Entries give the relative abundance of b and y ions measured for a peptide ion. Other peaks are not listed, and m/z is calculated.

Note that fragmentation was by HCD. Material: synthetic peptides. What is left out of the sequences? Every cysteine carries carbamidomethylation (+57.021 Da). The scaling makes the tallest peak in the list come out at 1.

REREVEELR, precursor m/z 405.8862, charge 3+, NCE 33
799.406,"0.010" b6
774.399,"0.120" y6
645.357,"0.210" y5
546.288,"0.560" y4
530.275,"0.490" y8++
521.270,"0.210" b8++
465.754,"0.160" y7++
464.728,"0.960" b7++
417.246,"0.330" y3
400.206,"1.000" b6++
335.685,"0.060" b5++
288.203,"0.840" y2
286.151,"0.300" b2
221.630,"0.190" b3++
175.119,"0.550" y1

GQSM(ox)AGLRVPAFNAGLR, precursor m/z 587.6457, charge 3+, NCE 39
944.531,"0.211" y9
845.463,"0.912" y8
817.398,"0.035" b8
788.425,"0.193" y15++
748.410,"0.246" y7
744.909,"0.088" y14++
677.373,"0.298" y6
671.391,"1.000" y13++
635.873,"0.649" y12++
607.362,"0.105" y11++
550.820,"0.088" y10++
530.305,"0.263" y5
423.235,"0.070" y8++
416.262,"0.123" y4
345.224,"0.105" y3
288.203,"0.018" y2
273.119,"0.088" b3
186.087,"0.421" b2
175.119,"0.351" y1

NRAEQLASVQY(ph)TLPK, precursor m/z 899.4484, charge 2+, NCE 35
1554.731,"0.100" b13
1441.647,"0.050" b12
1340.599,"0.030" b11
1097.570,"0.190" b10
969.511,"0.380" b9
870.443,"0.220" b8
783.411,"0.220" b7
712.374,"0.130" b6
670.803,"0.030" b11++
599.290,"0.050" b5
471.231,"0.090" b4
435.725,"0.040" b8++
392.209,"0.030" b7++
357.250,"0.100" y3
271.151,"0.030" b2
244.166,"1.000" y2
147.113,"0.190" y1

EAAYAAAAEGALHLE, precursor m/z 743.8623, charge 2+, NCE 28
1286.638,"0.110" y13
1226.580,"0.020" b13
1215.600,"0.260" y12
1052.537,"0.770" y11
981.500,"1.000" y10
976.437,"0.020" b11
910.463,"0.870" y9
848.378,"0.030" b9
839.426,"0.790" y8
768.389,"0.420" y7
719.336,"0.080" b8
648.299,"0.200" b7
643.822,"0.010" y13++
639.346,"0.510" y6
613.794,"0.020" b13++
608.304,"0.050" y12++
582.325,"0.110" y5
577.262,"0.310" b6
526.772,"0.020" y11++
511.287,"0.180" y4
506.225,"0.320" b5
491.254,"0.040" y10++
435.187,"0.350" b4
420.217,"0.070" y8++
398.203,"0.650" y3
272.124,"1.000" b3
261.145,"0.070" y2
201.087,"0.440" b2
148.060,"0.030" y1

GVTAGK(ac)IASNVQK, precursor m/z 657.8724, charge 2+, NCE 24
1168.632,"0.120" b12
1158.648,"0.170" y11
1057.600,"0.340" y10
1040.573,"0.140" b11
986.563,"0.880" y9
941.505,"0.040" b10
929.541,"0.250" y8
827.462,"0.060" b9
759.436,"0.890" y7
740.430,"0.190" b8
669.393,"0.320" b7
646.352,"1.000" y6
579.828,"0.770" y11++
575.315,"0.550" y5
556.309,"0.330" b6
529.304,"0.210" y10++
493.785,"0.090" y9++
488.283,"0.160" y4
465.274,"0.050" y8++
386.203,"0.080" b5
374.240,"0.100" y3
329.182,"0.130" b4
275.171,"0.180" y2
258.145,"0.340" b3
157.097,"0.120" b2
147.113,"0.250" y1

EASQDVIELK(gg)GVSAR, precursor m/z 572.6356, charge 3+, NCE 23
985.484,"0.050" b9
973.543,"0.060" y8
793.928,"0.070" y14++
758.410,"0.670" y13++
743.357,"0.050" b7
731.416,"0.100" y6
714.894,"0.140" y12++
650.865,"0.560" y11++
630.273,"0.050" b6
593.351,"0.200" y10++
543.817,"0.630" y9++
489.278,"1.000" y5
487.275,"0.690" y8++
432.257,"0.120" y4
422.754,"0.460" y7++
366.212,"0.770" y6++
333.188,"0.300" y3
246.156,"0.050" y2
201.087,"0.120" b2
175.119,"0.050" y1

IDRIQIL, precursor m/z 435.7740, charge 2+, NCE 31
757.457,"0.230" y6
739.446,"0.200" b6
642.430,"0.060" y5
626.362,"1.000" b5
498.303,"0.150" b4
385.219,"0.160" b3
313.685,"0.110" b5++
245.186,"0.080" y2
229.118,"0.030" b2
132.102,"0.230" y1

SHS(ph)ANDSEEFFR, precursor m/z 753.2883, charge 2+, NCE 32
1281.478,"0.170" y10
1114.480,"0.500" y9
1043.443,"0.220" y8
1037.321,"0.020" b9
929.400,"0.140" y7
908.278,"0.020" b8
814.373,"0.290" y6
727.341,"0.020" y5
709.772,"0.080" y11++
692.204,"0.040" b6
598.298,"0.090" y4
577.177,"0.030" b5
469.256,"0.100" y3
463.134,"0.020" b4
392.097,"0.060" b3
322.187,"0.040" y2
225.098,"1.000" b2
175.119,"0.090" y1

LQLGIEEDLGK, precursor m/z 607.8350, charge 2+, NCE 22
1101.579,"0.012" y10
1011.536,"0.012" b9
973.520,"0.965" y9
898.452,"0.012" b8
860.436,"0.518" y8
803.415,"0.071" y7
690.330,"0.200" y6
654.382,"0.012" b6
561.288,"0.047" y5
551.293,"0.106" y10++
525.340,"0.071" b5
487.264,"0.059" y9++
432.245,"0.024" y4
412.255,"0.059" b4
355.234,"0.212" b3
317.218,"0.035" y3
242.150,"1.000" b2
204.134,"0.047" y2

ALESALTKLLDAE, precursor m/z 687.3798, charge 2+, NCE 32
1189.631,"0.240" y11
1155.662,"0.210" b11
1060.589,"0.330" y10
1040.635,"0.130" b10
973.556,"0.180" y9
927.551,"0.230" b9
902.519,"0.420" y8
789.435,"0.530" y7
688.388,"0.300" y6
686.372,"0.070" b7
560.293,"0.050" y5
472.240,"0.180" b5
401.203,"0.100" b4
334.124,"0.100" y3
314.171,"0.270" b3
219.098,"0.360" y2
185.128,"1.000" b2
148.060,"0.500" y1

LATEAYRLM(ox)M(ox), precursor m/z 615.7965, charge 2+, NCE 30
1117.502,"0.160" y9
1065.540,"0.080" b9
1046.464,"0.530" y8
945.417,"0.420" y7
918.504,"0.100" b8
816.374,"1.000" y6
805.420,"0.130" b7
745.337,"0.610" y5
582.274,"0.260" y4
559.254,"0.020" y9++
523.736,"0.160" y8++
486.256,"0.040" b5
473.212,"0.020" y7++
426.173,"0.110" y3
415.219,"0.070" b4
408.691,"0.040" y6++
373.172,"0.080" y5++
313.089,"0.210" y2
286.176,"0.200" b3
185.128,"0.630" b2
166.053,"0.270" y1

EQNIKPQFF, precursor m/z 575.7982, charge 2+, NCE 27
985.510,"0.100" b8
893.488,"0.350" y7
838.442,"0.120" b7
779.445,"0.120" y6
666.361,"0.580" y5
538.266,"0.290" y4
493.259,"0.060" b8++
485.235,"0.070" b4
372.151,"0.090" b3
313.155,"0.310" y2
258.108,"0.140" b2
166.086,"1.000" y1

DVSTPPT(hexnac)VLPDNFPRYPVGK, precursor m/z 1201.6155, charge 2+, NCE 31
1402.748,"0.330" y12
1289.664,"1.000" y11
1077.584,"0.290" y9
1000.528,"0.550" y16++
963.541,"0.050" y8
816.473,"0.140" y7
400.255,"0.120" y4
215.103,"0.200" b2
204.134,"0.030" y2